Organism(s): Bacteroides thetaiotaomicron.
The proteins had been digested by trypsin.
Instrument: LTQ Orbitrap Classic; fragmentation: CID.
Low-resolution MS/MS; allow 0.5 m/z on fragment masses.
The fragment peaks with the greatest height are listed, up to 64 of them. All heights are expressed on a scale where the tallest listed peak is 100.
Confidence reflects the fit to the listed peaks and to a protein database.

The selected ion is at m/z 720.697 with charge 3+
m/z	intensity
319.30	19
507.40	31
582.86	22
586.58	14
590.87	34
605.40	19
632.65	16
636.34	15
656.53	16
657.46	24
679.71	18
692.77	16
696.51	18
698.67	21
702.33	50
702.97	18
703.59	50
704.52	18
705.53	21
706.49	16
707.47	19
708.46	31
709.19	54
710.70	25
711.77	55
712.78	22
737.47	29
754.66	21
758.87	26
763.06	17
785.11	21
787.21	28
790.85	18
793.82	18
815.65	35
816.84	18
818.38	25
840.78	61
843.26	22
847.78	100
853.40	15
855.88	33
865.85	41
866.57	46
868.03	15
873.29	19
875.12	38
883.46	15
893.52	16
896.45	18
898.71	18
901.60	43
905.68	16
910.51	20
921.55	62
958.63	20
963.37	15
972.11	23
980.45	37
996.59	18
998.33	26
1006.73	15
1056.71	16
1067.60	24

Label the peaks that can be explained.
319.30 is y3 +TAK | 507.40 is y5 +GM | 636.34 is y6 +E | 737.47 is y7 +T | 866.57 is y8 +E | 980.45 is y9 +N | 582.86 is y11^2 +AL | 875.12 is y16^2 | 910.51 is y17^2 +A | 696.51 is b8 | 996.59 is b10 +WN | 1067.60 is b11 +A | 590.87 is b12^2 +L | 763.06 is b15^2 +NET | 855.88 is b17^2 +EG | 921.55 is b18^2 +M | 972.11 is b19^2 +T | 703.59 is b14-18^2

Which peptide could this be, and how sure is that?
AGVIAGNIWNALNETEGMTAK
Reliability: 0.99

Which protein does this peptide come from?
Protein of uncharacterized function (DUF2582) (BatF92_24070, A0A0P0FEN1), residues 6 to 26.

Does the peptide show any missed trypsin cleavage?
No site was missed.

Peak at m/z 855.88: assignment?
That's b17^2 at m/z 855.88, in other words the first 17 residues (AGVIAGNIWNALNETEG), charge 2+.